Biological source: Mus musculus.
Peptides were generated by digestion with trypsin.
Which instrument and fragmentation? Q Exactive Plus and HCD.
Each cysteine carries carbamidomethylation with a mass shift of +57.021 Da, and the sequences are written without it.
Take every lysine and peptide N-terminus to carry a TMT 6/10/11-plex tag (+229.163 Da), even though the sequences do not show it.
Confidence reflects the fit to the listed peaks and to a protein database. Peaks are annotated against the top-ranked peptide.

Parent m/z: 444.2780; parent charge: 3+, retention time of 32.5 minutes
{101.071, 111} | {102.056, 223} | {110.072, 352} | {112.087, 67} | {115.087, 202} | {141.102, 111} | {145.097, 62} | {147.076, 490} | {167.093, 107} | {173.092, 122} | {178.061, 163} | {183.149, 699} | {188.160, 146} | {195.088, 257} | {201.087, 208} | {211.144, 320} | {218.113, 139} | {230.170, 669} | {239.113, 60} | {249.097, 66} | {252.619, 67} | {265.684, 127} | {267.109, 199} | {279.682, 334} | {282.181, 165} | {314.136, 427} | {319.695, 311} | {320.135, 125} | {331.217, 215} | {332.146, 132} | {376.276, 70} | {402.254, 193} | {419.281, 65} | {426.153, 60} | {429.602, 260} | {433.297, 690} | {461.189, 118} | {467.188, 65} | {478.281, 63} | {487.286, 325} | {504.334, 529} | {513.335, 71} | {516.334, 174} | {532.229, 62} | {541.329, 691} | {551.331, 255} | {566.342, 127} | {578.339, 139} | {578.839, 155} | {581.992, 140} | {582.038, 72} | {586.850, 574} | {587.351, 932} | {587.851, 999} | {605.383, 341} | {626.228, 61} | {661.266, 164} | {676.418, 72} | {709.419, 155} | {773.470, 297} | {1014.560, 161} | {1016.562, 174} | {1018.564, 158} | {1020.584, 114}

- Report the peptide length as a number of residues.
  Its length is 9 residues.

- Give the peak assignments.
  376.28 y1 | 433.30 y2 | 504.33 y3 | 605.38 y4 | 676.42 y5 | 773.47 y6 | 331.22 b1 | 402.25 b2 | 279.68 b3++ | 478.28 b8++ | 541.33 b3-NH3 | 319.70 b4-NH3++ | 709.42 b5-NH3 | 112.09 imm R-NH3 | 230.17 whole tag

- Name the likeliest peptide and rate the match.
  TARPATAGK (prob. 0.99)

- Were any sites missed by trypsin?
  No missed cleavages.